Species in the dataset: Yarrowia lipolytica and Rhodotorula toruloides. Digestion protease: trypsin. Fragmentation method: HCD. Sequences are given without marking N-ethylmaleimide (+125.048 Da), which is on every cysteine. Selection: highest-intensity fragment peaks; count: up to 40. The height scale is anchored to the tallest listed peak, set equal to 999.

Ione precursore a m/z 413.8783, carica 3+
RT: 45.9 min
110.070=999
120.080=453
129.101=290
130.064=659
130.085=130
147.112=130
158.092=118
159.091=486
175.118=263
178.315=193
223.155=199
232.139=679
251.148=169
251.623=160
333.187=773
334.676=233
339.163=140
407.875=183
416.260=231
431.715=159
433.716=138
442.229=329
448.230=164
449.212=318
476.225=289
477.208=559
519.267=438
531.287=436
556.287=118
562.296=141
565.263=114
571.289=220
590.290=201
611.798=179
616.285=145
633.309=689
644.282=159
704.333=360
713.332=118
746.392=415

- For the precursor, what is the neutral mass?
  1238.613 Da, i.e. (m/z − 1.00728) × 3.

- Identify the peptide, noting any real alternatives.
  QDIHINWTGR [99%]

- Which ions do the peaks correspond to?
  110.070 -> Imm-H, 333.187 -> y3+, 633.309 -> y5+, 232.139 -> y2+, 477.208 -> b4-NH3+, 159.091 -> Imm-W, 519.267 -> y4+, 746.392 -> y6+, 704.333 -> b6-NH3+, 442.229 -> y7++, 476.225 -> b4-H2O+, 175.118 -> y1+, 590.290 -> b5-NH3+, 223.155 -> internal-IH-CO, 407.875 -> precursor-H2O+++, 251.148 -> internal-IH, 251.623 -> y4-NH3++, 616.285 -> y5-NH3+, 339.163 -> b3-H2O+, 433.716 -> y7-NH3++, 158.092 -> y1-NH3+, 556.287 -> y9++

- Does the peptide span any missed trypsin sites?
  None.

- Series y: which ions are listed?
  y1, y2, y3, y4, y5, y6, y7 and y9.